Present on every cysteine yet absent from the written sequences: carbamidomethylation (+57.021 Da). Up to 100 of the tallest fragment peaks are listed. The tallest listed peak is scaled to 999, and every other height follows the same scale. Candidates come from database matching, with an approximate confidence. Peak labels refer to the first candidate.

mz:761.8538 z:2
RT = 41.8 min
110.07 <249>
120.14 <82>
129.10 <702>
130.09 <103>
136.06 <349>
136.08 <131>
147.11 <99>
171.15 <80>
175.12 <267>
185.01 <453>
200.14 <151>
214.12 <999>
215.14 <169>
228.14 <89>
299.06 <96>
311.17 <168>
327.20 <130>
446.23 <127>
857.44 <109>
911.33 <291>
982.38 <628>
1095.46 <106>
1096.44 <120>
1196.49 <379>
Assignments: y1+ (175.12); y7+ (911.33); y8+ (982.38); y9+ (1095.46); y10+ (1196.49); b2+ (214.12); b3+ (327.20); internal NI-CO (200.14); internal IT (215.14); internal NI (228.14)
First choice: VNITLACTECGER
Certainty: near certain
Calculated mass: 1521.6916 Da
Precursor error: +1.0 ppm
Share of listed intensity explained: 53%
Bond coverage: 6 of 12
Species: Bacillus subtilis
Measured neutral mass: 1521.693 Da
Stretches of unproven order: V1-N2, C7-E12

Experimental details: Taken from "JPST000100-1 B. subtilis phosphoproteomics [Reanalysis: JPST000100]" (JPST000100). The sample analysed here came from Bacillus subtilis. Proteolytic enzyme: trypsin. The instrument used was TripleTOF 5600.